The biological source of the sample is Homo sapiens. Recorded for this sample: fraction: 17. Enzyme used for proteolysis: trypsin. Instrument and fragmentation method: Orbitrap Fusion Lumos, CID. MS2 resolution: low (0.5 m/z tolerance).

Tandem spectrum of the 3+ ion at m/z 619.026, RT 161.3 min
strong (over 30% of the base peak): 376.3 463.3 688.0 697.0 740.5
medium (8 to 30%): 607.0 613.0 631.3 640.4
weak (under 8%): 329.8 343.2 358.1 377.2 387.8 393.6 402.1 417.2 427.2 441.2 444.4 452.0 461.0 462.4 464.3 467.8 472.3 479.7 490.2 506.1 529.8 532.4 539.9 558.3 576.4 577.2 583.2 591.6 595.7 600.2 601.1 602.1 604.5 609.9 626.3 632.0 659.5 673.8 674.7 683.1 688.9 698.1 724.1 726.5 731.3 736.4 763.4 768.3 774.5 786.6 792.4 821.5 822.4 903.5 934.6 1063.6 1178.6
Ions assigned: 376.3 is y1 +K[TMT6plex], 463.3 is y2 +S, 576.4 is y3 +L, 490.2 is b2 +[TMT6plex]-LF, 821.5 is b5 +MSL, 934.6 is b6 +L, 467.8 is b6 2+, 1063.6 is b7 +E, 532.4 is b7 2+, 640.4 is b9 2+ +DT, 697.0 is b10 2+ +L, 740.5 is b11 2+ +S, 472.3 is b2-H2O, 631.3 is b9-H2O 2+, 688.0 is b10-H2O 2+, 731.3 is b11-H2O 2+, 462.4 is a2, 613.0 is prec-H2O 3+, 377.2 is y1 M+1, 464.3 is y2 M+1, 577.2 is y3 M+1, 822.4 is b5 M+1
Candidate: [TMT6plex]-LFMSLLEDTLSK[TMT6plex]
Conf.: secure, 99%
Competing matches: none close
Share of listed intensity explained: 83%; Cleavages seen: 7 of 11; Source protein: Ubiquitin carboxyl-terminal hydrolase 48 (USP48, Q86UV5); Residues: 188-199; Organism: Homo sapiens; Precursor neutral mass: 1854.056 Da